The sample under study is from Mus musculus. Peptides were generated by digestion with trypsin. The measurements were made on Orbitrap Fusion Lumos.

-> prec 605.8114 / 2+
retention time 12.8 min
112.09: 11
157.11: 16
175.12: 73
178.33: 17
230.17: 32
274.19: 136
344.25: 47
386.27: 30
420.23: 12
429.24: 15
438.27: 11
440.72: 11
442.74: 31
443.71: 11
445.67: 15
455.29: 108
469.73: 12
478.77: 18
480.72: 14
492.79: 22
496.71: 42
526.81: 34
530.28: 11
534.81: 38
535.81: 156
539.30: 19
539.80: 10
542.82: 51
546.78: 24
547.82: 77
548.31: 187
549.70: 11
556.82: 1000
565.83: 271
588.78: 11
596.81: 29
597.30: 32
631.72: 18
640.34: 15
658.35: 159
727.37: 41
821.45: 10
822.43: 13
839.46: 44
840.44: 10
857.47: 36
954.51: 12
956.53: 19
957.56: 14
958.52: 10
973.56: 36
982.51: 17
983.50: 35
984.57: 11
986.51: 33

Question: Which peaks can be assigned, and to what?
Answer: y1 (175.12); y2 (274.19); y6 (658.35); b1 (386.27); y1-H2O (157.11); y6-H2O (640.34); y7-H3PO4 (727.37); b2-H3PO4 (455.29); b6-H3PO4 (839.46); b6-H3PO4²⁺ (420.23); prec-H3PO4²⁺ (556.82); prec-H2O²⁺ (596.81); prec-NH3²⁺ (597.30); immonium R-NH3 (112.09); whole tag (230.17)

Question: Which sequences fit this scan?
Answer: {"[TMT6plex]-RS[Phospho]PGTEVR": "high"}

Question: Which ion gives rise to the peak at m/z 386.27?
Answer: m/z 386.27 is assigned as b1, that is, the first residue (R), charge 1+.

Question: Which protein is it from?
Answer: BTB/POZ domain-containing protein KCTD3 (Kctd3, Q8BFX3), residues 711 to 718.